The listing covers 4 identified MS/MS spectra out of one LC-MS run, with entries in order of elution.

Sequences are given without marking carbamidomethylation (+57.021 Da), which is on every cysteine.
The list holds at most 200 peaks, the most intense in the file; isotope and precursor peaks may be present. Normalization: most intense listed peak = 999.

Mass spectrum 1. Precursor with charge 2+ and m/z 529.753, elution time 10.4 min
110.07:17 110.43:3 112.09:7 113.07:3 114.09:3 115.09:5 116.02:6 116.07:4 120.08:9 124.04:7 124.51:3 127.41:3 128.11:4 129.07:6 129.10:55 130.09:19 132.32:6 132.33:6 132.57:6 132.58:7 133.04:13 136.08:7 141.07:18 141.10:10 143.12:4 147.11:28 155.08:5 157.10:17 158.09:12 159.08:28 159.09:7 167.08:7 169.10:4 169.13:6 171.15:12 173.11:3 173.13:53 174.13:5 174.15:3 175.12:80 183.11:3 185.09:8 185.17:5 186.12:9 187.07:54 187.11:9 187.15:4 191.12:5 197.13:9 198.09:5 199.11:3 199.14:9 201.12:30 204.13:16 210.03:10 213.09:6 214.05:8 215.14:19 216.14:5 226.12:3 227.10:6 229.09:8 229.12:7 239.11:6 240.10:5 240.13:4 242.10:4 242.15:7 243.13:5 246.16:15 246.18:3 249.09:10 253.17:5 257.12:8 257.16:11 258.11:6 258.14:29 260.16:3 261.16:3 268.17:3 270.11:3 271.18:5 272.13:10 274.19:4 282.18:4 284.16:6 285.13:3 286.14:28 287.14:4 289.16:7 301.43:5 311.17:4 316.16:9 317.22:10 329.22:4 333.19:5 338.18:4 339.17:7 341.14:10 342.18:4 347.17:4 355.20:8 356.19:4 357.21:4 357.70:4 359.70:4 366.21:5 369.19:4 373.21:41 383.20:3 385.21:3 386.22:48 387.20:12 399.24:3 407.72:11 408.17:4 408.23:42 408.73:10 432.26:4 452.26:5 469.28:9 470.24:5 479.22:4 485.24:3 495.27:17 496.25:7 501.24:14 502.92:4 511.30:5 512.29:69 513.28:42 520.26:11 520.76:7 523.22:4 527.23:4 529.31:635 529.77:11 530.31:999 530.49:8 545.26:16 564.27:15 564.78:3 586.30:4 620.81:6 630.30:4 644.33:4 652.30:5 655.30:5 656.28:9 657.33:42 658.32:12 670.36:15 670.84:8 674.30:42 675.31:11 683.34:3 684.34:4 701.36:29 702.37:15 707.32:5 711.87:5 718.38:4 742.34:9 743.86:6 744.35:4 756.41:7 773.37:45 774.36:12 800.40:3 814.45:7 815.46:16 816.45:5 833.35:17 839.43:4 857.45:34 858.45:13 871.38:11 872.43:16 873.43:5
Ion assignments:
129.10	y1-H2O
187.07	b2
773.37	y7
674.30	y6
373.21	y3
258.14	a3
286.14	b3
147.11	y1
159.08	a2
130.09	y1-NH3
545.26	y5
872.43	y8
501.24	y9++
675.31	y6 M+1
656.28	y6-H2O
355.20	y3-H2O
496.25	b5-H2O
873.43	y8 M+1
287.14	b3 M+1
357.21	a4
270.11	GDP internal
385.21	b4
First choice: GEVVEGDPEK
Reliability: near certain

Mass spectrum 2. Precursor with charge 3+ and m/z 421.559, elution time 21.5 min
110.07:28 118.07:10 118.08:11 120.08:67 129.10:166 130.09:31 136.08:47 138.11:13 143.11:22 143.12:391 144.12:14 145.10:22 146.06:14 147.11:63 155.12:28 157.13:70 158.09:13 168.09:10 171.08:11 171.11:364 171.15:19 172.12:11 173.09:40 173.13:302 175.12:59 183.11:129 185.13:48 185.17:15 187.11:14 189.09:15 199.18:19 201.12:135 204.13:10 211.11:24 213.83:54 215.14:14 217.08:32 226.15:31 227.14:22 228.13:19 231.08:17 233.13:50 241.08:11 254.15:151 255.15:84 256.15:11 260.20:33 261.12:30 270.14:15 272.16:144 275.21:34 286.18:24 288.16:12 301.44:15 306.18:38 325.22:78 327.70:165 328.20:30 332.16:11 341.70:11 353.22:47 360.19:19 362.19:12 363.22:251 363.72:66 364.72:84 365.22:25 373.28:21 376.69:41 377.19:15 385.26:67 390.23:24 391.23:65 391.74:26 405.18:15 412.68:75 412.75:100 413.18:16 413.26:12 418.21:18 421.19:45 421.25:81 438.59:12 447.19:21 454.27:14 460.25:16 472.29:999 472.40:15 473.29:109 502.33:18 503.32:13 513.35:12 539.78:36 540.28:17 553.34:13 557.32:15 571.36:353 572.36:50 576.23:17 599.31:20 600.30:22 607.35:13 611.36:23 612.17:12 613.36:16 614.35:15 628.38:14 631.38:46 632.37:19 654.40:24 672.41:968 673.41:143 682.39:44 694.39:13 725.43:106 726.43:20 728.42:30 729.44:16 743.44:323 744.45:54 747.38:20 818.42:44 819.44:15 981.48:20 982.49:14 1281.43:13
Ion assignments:
129.10	y1-H2O
157.13	a2
147.11	y1
185.13	b2
136.08	imm. Y
818.42	y7
539.78	y9++
275.21	y2
130.09	y1-NH3
390.23	y3
747.38	y6
981.48	y8
540.28	y9++ M+1
614.35	y5-H2O
187.11	y3-NH3++
982.49	y8 M+1
503.32	y4
138.11	y2++
First choice: LAPYADEIDKK
Reliability: very likely

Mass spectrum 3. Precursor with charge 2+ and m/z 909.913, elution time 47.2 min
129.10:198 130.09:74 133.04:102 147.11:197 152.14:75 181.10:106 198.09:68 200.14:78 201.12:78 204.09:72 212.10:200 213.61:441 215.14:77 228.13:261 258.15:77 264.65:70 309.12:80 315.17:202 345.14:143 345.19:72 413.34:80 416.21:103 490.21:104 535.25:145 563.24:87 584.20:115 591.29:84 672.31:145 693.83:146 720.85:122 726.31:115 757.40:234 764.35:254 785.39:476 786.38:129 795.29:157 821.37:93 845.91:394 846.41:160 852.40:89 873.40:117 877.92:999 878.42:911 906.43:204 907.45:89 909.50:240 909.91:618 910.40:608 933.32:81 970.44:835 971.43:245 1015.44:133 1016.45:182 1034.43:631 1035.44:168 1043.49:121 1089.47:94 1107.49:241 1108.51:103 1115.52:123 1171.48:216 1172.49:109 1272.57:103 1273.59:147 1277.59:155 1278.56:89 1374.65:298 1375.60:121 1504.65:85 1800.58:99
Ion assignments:
877.92	p-CH4SO++
878.42	p-CH4SO++ M+1
970.44	y8-CH4SO
1034.43	y8
909.91	p++
785.39	b7
228.13	b2
971.43	y8-CH4SO M+1
1107.49	y9-CH4SO
757.40	a7
1171.48	y9
315.17	b3
129.10	y1-H2O
147.11	y1
1035.44	y8 M+1
1277.59	y11-CH4SO
535.25	b5
726.31	y6-CH4SO
1172.49	y9 M+1
416.21	y4-CH4SO
1504.65	y12
200.14	a2
258.15	y2-H2O
130.09	y1-NH3
First choice: LNSYGIHPFYM[Oxidation]GM[Oxidation]EK
Reliability: very likely

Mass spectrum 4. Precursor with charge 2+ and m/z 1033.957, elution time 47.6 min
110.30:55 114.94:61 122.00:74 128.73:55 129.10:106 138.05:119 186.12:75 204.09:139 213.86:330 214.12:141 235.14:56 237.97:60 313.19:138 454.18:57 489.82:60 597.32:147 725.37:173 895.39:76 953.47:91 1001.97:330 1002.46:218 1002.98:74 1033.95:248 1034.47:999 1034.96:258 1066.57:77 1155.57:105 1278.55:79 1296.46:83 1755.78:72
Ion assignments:
1033.95	p++
725.37	b6
597.32	b5
214.12	b2
313.19	b3
129.10	y1-H2O
953.47	b8
1278.55	y11-CH4SO
1066.57	b9
186.12	a2
1755.78	b15-H2O
454.18	y3
First choice: NVVFHQLDICDQGSCM[Oxidation]K
Reliability: very likely

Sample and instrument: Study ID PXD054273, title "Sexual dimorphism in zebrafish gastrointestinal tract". Organism(s): Danio rerio. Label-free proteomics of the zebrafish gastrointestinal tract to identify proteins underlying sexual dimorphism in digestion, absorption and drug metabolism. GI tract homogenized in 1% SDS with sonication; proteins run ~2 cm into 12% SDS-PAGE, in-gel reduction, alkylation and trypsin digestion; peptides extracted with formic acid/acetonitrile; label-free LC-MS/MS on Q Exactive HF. Recorded for this sample: material: gastrointestinal tract. Proteins were proteolysed with trypsin. Spectra from Q Exactive HF, fragmentation method HCD.